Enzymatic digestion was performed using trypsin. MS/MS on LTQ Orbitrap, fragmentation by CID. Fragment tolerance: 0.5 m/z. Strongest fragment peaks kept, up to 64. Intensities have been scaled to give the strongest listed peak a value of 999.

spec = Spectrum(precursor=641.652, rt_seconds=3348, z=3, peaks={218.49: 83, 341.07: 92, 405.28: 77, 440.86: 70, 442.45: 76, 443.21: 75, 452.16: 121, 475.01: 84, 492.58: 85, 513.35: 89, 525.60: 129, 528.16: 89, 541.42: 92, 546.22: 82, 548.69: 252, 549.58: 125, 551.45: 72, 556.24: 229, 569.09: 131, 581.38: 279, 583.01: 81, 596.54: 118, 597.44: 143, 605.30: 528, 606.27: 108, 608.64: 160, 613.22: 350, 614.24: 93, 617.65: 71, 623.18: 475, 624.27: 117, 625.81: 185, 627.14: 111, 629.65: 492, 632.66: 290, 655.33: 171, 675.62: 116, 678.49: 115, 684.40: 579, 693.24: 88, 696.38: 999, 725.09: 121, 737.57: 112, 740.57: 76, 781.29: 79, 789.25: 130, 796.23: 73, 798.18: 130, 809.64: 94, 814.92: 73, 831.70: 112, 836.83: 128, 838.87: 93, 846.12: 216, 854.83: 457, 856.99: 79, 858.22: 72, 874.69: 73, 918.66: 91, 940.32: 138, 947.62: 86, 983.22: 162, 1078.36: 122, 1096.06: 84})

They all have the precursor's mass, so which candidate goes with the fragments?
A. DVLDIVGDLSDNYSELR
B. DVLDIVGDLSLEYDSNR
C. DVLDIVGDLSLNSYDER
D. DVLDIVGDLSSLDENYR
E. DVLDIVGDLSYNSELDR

D - DVLDIVGDLSSLDENYR. Looking at matched b and y ions, we get 14 for A, 13 for B, 13 for C, 18 for D and 13 for E.

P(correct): 0.99
Fragment ions: {"452.16": "y3+", "581.38": "y4+", "696.38": "y5+", "983.22": "y8+", "492.58": "y8++", "684.40": "y12++", "854.83": "y15++", "556.24": "b5+", "655.33": "b6+", "940.32": "b9+", "874.69": "b16++", "605.30": "b12-H2O++", "548.69": "y9++ or b11-H2O++"}